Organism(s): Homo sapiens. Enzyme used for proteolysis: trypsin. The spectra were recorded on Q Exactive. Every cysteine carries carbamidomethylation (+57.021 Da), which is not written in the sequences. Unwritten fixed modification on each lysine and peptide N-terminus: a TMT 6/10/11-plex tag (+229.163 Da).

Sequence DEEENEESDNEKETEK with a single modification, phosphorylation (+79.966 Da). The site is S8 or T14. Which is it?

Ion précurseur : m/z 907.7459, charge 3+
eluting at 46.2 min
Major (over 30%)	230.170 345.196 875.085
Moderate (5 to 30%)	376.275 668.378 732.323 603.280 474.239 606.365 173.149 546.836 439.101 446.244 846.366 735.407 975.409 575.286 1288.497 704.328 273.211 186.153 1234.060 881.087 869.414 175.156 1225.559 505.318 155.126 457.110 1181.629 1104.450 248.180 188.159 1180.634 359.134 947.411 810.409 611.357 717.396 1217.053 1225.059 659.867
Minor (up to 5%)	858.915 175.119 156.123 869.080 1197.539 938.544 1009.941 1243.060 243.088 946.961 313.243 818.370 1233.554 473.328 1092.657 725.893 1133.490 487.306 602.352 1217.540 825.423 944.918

The site that agrees with y5 2+ at 546.836, y3 at 606.365 and y7 2+ at 668.378 is S8 and not T14. The residue carrying it is S8: DEEENEES[+79.9663]DNEKETEK.

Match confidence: 0.99
Ion assignments: 376.275 = y1, 505.318 = y2, 606.365 = y3, 735.407 = y4, 1092.657 = y5, 546.836 = y5 2+, 611.357 = y6 2+, 668.378 = y7 2+, 725.893 = y8 2+, 345.196 = b1, 474.239 = b2, 603.280 = b3, 732.323 = b4, 846.366 = b5, 975.409 = b6, 1104.450 = b7, 487.306 = y2-H2O, 717.396 = y4-H2O, 602.352 = y6-H2O 2+, 659.867 = y7-NH3 2+, 1288.497 = b9-H3PO4, 944.918 = b12-H3PO4 2+, 446.244 = a2, 575.286 = a3, 704.328 = a4, 818.370 = a5, 947.411 = a6, 875.085 = precursor-H3PO4 3+, 230.170 = intact tag